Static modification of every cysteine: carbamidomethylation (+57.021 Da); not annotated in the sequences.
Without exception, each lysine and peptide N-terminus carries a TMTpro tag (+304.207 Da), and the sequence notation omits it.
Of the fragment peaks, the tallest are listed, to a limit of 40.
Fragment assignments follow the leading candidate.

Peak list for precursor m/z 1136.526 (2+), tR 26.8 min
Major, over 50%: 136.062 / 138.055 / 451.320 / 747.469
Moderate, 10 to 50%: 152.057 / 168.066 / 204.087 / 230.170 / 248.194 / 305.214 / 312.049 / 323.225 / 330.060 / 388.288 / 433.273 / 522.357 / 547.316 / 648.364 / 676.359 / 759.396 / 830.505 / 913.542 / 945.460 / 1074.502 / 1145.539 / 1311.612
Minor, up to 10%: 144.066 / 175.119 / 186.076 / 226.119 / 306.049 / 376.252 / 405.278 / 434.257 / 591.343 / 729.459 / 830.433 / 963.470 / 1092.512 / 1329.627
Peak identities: [(451.320, "y(1)"), (522.357, "y(2)"), (747.469, "y(4)"), (433.273, "b(1)"), (547.316, "b(2)"), (676.359, "b(3)"), (729.459, "y(4)-H2O"), (830.505, "y(5)-H3PO4"), (759.396, "b(4)-H3PO4"), (830.433, "b(5)-H3PO4"), (945.460, "b(6)-H3PO4"), (1074.502, "b(7)-H3PO4"), (1145.539, "b(8)-H3PO4"), (405.278, "a(1)"), (648.364, "a(3)"), (226.119, "internal PQ"), (305.214, "whole tag")]
Candidates, best first:
1. QNET[+79.9663]ADEATT[+79.9663]PQAK (prob. 60%)
2. QNETADEAT[+79.9663]T[+79.9663]PQAK (prob. 35%)
Source protein: Nucleolar and coiled-body phosphoprotein 1 (Nolc1, E9Q5C9)
Location: 591-604
Species: Mus musculus
Observed mass: 2271.037 Da

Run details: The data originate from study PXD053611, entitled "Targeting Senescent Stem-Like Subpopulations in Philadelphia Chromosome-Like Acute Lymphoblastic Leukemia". The sample was sourced from Mus musculus. The digesting enzyme was trypsin. Tandem mass spectra were obtained on Q Exactive HF by means of HCD fragmentation.